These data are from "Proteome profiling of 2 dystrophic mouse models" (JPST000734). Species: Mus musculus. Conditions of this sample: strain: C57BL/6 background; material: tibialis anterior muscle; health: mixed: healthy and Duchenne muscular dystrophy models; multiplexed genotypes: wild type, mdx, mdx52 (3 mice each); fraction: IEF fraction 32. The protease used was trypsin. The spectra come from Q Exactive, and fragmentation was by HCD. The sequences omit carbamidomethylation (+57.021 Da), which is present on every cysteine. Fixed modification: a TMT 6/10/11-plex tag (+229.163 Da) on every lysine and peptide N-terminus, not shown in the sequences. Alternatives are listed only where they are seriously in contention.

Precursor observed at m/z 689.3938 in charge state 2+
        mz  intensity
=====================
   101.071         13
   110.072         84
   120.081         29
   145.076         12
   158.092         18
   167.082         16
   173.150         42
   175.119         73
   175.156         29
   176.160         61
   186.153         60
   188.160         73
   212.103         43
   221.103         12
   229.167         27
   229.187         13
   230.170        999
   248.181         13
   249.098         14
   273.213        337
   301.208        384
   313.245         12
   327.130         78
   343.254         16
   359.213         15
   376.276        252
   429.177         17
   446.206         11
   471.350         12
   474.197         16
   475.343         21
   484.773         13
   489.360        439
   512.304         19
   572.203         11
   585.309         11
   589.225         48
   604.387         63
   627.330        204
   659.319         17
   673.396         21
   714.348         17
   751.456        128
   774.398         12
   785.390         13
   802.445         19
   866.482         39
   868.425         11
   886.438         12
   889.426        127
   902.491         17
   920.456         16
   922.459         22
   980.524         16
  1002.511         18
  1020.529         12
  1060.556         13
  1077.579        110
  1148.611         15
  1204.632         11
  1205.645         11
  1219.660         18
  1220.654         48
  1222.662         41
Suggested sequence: APNDFN(deam)LK (99%)
Elemental formula: C57[13C]8H102N12[15N]2O18
Calculated monoisotopic mass: 1376.7706 Da
Precursor error: +1.8 ppm
Bond coverage: 7 of 7
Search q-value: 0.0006
Peak assignments: imm. F (120.081), internal PN (212.103), whole tag (230.170), a1 (273.213), b1 (301.208), internal PND (327.130), y1 (376.276), y2-H2O (471.350), internal PNDF (474.197), y2 (489.360), b3 (512.304), internal PNDFN(deam) (589.225), y3 (604.387), b4 (627.330), y4 (751.456), b5 (774.398), y5 (866.482), b6 (889.426), y6 (980.524), b7 (1002.511), y7-NH3 (1060.556), y7 (1077.579)